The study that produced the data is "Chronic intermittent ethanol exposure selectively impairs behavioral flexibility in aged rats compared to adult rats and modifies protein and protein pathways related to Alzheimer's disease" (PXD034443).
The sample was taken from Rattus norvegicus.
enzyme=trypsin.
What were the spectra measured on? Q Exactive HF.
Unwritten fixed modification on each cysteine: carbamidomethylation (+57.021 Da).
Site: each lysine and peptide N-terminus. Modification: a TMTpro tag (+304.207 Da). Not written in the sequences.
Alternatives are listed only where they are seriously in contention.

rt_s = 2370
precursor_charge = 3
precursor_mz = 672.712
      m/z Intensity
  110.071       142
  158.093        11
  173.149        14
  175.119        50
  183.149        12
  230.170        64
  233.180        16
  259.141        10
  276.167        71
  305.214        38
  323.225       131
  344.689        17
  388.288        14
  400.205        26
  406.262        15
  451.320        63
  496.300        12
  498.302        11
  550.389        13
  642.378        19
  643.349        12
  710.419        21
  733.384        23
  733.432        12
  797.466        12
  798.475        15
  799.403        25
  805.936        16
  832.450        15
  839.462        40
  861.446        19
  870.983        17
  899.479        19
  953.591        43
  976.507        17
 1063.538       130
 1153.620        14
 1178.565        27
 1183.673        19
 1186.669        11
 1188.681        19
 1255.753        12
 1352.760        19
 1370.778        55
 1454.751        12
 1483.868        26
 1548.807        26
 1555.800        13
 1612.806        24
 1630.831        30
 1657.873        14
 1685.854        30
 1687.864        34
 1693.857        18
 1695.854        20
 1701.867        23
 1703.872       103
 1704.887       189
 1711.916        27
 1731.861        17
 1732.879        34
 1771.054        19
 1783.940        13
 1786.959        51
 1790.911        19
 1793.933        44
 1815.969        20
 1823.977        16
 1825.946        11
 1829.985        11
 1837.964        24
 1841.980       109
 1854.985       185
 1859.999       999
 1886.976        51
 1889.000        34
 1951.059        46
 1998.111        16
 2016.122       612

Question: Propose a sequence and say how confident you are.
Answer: {"TKDSGSVSLQETR": 0.99}

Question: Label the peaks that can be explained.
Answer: [(158.09, "y1-NH3"), (175.12, "y1"), (259.14, "y2-NH3"), (276.17, "y2"), (305.21, "cleaved tag"), (406.26, "b1"), (642.38, "b7^2"), (733.38, "y6"), (733.43, "b9-H2O^2"), (797.47, "b10-H2O^2"), (805.94, "y12^2"), (832.45, "y7"), (870.98, "b11^2"), (953.59, "b3"), (976.51, "y9"), (1063.54, "y10"), (1178.57, "y11"), (1352.76, "b8-H2O"), (1370.78, "b8"), (1483.87, "b9"), (2016.12, "parent")]

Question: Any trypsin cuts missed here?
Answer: Cleavage did not occur after K2; the total is 1.

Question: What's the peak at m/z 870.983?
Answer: At m/z 870.983: b11^2, corresponding to the first 11 residues (TKDSGSVSLQE), charge 2+.

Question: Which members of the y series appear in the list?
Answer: y1, y2, y6, y7, y9, y10, y11 and y12.

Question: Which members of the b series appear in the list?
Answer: b1, b3, b7, b8, b9 and b11.